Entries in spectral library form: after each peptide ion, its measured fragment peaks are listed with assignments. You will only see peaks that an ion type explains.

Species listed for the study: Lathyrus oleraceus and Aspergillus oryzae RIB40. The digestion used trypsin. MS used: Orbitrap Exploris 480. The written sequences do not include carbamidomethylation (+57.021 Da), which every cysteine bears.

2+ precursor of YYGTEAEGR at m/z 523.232
136.076;100.0 <immonium Y>
175.119;5.1 <y1+>
232.141;6.4 <y2+>
299.139;45.9 <a2+>
327.134;7.2 <b2+>
351.167;3.7 <y7-H2O++>
432.220;6.8 <y4+>
561.264;9.5 <y5+>
662.318;6.8 <y6+>
701.326;5.6 <y7-H2O+>
719.333;84.7 <y7+>
882.393;21.6 <y8+>
ID confidence: 0.99

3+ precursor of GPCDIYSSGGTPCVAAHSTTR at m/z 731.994
127.087;36.3 <a2+>
133.043;22.0 <immonium C(cam)>
136.076;19.4 <immonium Y>
155.082;18.2 <b2+>
175.119;9.0 <y1+>
230.098;10.1 <internal PC-CO>
258.090;19.3 <internal PC>
276.167;9.3 <y2+>
315.113;21.2 <b3+>
373.118;22.4 <internal PCD>
430.136;54.5 <b4+>
464.246;22.0 <y4+>
515.228;33.1 <a5+>
543.226;31.6 <b5+>
550.270;100.0 <y10++>
601.306;33.4 <y5+>
672.343;30.0 <y6+>
701.338;27.6 <y14++>
735.847;17.0 <y15-H2O++>
743.380;54.3 <y7+>
744.847;30.2 <y15++>
817.876;16.5 <y16-NH3++>
826.379;57.2 <y16++>
842.452;26.0 <y8+>
882.920;17.4 <y17++>
1002.476;14.0 <y9+>
1099.535;97.9 <y10+>
ID confidence: 0.99